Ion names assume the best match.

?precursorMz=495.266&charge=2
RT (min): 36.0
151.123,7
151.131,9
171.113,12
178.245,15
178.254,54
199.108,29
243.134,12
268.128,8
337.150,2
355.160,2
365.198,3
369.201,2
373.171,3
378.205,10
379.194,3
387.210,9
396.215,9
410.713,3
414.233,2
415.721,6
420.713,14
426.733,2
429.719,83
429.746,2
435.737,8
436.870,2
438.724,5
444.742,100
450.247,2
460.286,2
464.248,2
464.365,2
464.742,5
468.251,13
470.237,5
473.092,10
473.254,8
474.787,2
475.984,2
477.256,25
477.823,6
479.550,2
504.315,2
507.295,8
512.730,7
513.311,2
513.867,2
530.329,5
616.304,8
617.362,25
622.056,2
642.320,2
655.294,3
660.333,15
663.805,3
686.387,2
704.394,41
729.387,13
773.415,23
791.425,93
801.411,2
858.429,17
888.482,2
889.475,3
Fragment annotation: 530.329 -> y4+, 617.362 -> y5+, 704.394 -> y6+, 791.425 -> y7+, 396.215 -> y7++, 888.482 -> y8+, 444.742 -> y8++, 199.108 -> b2+, 373.171 -> b4+, 616.304 -> b6+, 729.387 -> b7+, 365.198 -> b7++, 858.429 -> b8+, 429.719 -> b8++, 243.134 -> y2-H2O+, 686.387 -> y6-H2O+, 773.415 -> y7-H2O+, 387.210 -> y7-H2O++, 435.737 -> y8-H2O++, 268.128 -> b3-H2O+, 355.160 -> b4-H2O+, 420.713 -> b8-H2O++, 171.113 -> a2+
Proposed peptide: TPSSSRLEL
Est. probability: 99%
Modified residues: none
Calculated monoisotopic mass: 988.5189 Da
Share of listed intensity explained: 67%
Source protein: Activating molecule in BECN1-regulated autophagy protein 1 (AMBRA1, Q9C0C7)
Residues: 626-634
Organism: Homo sapiens
Residues whose order the peaks leave open: none

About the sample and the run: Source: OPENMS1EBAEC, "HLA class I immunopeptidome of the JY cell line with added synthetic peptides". Sample: Homo sapiens. Recorded for this sample: strain: JY cell line. Take into account that no protease digestion was applied to these peptides. The spectra were recorded with CID fragmentation.